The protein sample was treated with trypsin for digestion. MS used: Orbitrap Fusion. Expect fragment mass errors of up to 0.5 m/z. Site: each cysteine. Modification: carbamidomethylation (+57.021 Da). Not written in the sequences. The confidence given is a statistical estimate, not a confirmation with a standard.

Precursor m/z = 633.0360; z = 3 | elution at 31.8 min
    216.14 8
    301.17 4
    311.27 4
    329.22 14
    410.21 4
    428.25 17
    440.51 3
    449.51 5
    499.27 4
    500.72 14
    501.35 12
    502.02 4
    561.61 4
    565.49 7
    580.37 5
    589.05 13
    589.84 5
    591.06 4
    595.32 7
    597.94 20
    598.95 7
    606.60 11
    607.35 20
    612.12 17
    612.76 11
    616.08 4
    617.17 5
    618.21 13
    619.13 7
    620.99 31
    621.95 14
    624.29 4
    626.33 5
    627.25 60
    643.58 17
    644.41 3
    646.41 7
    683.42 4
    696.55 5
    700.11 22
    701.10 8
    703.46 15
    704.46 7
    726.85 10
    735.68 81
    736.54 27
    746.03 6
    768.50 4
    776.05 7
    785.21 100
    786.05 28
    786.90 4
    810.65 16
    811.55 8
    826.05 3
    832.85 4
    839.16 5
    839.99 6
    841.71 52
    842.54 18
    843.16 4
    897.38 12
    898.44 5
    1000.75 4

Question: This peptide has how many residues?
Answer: The peptide has 18 residues.

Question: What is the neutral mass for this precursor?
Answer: Applying (m/z − 1.00728) × 3 yields 1896.086 Da.

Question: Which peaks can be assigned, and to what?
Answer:
  646.41 y6
  703.46 y7 +G
  1000.75 y10 +PSL
  500.72 y10++
  565.49 y11++ +E
  643.58 y12++ +R
  700.11 y13++ +L
  735.68 y14++ +A
  785.21 y15++ +V
  841.71 y16++ +L
  216.14 b2 +NT
  329.22 b3 +L
  428.25 b4 +V
  499.27 b5 +A
  768.50 b7 +LR
  897.38 b8 +E
  597.94 b11++ +PSL
  626.33 b12++ +G
  311.27 b3-H2O
  410.21 b4-H2O
  301.17 a3
  627.25 prec-H2O+++
  704.46 y7 13C
  898.44 b8 13C

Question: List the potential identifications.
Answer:
1) NTLVALREPSLGPVFGVK, 99%

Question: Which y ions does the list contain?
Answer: y6, y7, y10, y11, y12, y13, y14, y15 and y16.

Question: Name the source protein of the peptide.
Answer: Formate--tetrahydrofolate ligase (fhs, A0AAC9QSG9), residues 89 to 106.

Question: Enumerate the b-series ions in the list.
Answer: b2, b3, b4, b5, b7, b8, b11 and b12.